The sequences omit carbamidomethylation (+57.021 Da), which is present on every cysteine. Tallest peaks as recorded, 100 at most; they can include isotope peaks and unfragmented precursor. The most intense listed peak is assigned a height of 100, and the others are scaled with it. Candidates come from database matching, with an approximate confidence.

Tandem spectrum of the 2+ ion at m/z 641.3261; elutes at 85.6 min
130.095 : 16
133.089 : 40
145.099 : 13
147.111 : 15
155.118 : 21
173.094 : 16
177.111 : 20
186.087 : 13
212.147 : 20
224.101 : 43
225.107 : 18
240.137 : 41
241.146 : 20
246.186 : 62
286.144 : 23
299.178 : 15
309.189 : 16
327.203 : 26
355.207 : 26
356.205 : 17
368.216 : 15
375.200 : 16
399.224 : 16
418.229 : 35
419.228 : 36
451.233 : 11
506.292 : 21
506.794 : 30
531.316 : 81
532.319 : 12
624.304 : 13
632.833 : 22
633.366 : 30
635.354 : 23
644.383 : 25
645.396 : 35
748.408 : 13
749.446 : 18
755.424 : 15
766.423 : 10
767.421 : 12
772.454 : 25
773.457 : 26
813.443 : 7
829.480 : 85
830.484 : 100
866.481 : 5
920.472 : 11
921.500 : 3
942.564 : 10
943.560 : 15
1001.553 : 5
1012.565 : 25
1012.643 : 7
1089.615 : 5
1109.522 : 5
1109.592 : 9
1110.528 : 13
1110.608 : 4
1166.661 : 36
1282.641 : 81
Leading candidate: ATS[Phospho]IGQILGDVK
Certainty: 0.95
Modifications: phosphorylation on S3; Calculated monoisotopic mass: 1280.6377 Da; Error: -0.1 ppm; Share of listed intensity explained: 28%; Bond coverage: 8 of 11; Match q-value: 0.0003; Order not shown by the fragments: A1-T2, Q6-I7, G9-D10
Assigned peaks: y1 147.111 | y2 246.186 | y4 418.229 | y5 531.316 | y7 772.454 | y8 829.480 | y9 942.564 | b2 173.094 | y7-NH3 755.424 | y10-H3PO4++ 506.292 | a2 145.099 | int(ILGD) 399.224 | y5 M+1 532.319

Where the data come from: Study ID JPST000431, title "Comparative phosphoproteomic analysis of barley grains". Experimental condition: organism: Hordeum vulgare; material: seed embryo; extract: phosphopeptide enrichment (HAMMOC). Digestion was done with trypsin. The instrument was TripleTOF 5600.